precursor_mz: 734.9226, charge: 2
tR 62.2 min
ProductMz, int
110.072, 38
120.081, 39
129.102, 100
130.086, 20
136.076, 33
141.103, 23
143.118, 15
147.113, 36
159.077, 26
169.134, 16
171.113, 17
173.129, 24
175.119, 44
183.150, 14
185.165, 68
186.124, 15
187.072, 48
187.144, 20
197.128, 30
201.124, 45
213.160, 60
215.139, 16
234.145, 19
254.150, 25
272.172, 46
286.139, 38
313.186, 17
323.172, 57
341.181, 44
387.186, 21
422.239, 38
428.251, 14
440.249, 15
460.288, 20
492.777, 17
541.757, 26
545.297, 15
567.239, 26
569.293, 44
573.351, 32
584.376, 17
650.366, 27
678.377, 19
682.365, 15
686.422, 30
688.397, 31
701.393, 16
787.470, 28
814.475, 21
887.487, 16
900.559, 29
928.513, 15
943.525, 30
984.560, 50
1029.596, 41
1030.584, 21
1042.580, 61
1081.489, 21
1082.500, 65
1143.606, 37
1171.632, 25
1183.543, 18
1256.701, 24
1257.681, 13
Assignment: (+26)-LGGSVELVDIGKQK
Match confidence: 75%
Other possibilities: none found
Labelled peaks:
129.102 y1-H2O
130.086 y1-NH3
147.113 y1
169.134 a2
197.128 b2
254.150 b3
286.139 internal DIG
313.186 a4
323.172 b4-H2O
341.181 b4
422.239 b5-H2O
440.249 b5
460.288 y4
569.293 b6
688.397 y6
787.470 y7
900.559 y8
1029.596 y9

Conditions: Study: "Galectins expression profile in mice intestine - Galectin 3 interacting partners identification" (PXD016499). The sample analysed here came from Mus musculus. Enzymatic digestion was performed using trypsin. Fragmentation mode: HCD.